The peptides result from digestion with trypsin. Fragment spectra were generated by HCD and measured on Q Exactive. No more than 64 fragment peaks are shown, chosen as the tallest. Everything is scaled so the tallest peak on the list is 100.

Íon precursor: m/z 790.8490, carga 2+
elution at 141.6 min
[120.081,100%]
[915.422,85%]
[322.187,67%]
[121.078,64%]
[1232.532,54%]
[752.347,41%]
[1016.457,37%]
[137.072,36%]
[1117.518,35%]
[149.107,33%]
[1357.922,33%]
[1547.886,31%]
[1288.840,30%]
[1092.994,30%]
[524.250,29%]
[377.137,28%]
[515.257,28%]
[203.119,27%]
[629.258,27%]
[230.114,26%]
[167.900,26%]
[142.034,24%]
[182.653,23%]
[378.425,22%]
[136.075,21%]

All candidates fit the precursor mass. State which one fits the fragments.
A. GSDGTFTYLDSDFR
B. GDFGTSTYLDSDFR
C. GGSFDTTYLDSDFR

C
In terms of matched b and y ions, the counts are 5 for A, 5 for B and 7 for C.

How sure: 0.99
Fragment matches:
120.08  imm F
136.08  imm Y
322.19  y(2)
524.25  y(4)
752.35  y(6)
915.42  y(7)
1016.46  y(8)
1117.52  y(9)
1232.53  y(10)